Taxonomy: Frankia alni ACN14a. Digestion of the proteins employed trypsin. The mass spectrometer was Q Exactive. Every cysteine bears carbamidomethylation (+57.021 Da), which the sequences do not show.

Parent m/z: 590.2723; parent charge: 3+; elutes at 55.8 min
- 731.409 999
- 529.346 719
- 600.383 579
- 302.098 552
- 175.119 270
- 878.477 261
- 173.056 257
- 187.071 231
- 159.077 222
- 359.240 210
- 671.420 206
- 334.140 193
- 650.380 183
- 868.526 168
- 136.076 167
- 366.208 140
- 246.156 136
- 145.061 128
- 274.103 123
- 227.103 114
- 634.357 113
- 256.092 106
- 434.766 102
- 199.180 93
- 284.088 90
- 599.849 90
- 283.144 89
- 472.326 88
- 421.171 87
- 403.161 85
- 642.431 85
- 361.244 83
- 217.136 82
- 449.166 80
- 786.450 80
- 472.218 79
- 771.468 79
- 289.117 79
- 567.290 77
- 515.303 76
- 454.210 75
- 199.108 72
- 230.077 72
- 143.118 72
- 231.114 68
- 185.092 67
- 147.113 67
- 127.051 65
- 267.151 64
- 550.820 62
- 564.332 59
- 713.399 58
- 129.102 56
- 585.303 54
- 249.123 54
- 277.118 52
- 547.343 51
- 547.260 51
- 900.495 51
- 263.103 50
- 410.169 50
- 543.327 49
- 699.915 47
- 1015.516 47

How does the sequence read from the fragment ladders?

With a charge of 3+, the precursor at m/z 590.2723 amounts to 1767.795 Da as a neutral molecule.

y ladder (C-terminus first), start = water + proton (19.018):
y1 175.119: +156.101 = R
y2 246.156: +71.037 = A
y3 359.240: +113.084 = L/I
y4 472.326: +113.086 = L/I
y5 529.346: +57.020 = G
y6 600.383: +71.037 = A
y7 671.420: +71.037 = A
y8 786.450: +115.030 = D
y9 900.495: +114.045 = N
y10 1015.516: +115.021 = D
Taking the last y ion from MH+ leaves 753.29 = a gap, not read here

b series (read from the N-terminus; start 1.007, a proton):
b ion 187.071: +186.064 = a gap consistent with W, or A + D, or E + G
b ion 334.140: +147.069 = F

The complement of y 1015.516 lies 420.15 from b 334.140: a gap, not read here

Combined: <gap 186.064>F<gap 420.15>DNDAAGLLAR. These steps give only the mass of each gap. Each L may be isoleucine.

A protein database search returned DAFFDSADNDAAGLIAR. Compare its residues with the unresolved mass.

DA accounts for the 186.064 gap (calc. 186.064).
FDSA accounts for the 420.15 gap (calc. 420.164).
The peptide's calculated mass is 1767.806 Da.

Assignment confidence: 0.90
Matched peaks:
175.119  y1
246.156  y2
359.240  y3
472.326  y4
529.346  y5
600.383  y6
671.420  y7
786.450  y8
900.495  y9
1015.516  y10
187.071  b2
334.140  b3
159.077  a2
256.092  int DSA-H2O
274.103  int DSA
410.169  int FFD
421.171  int FDSA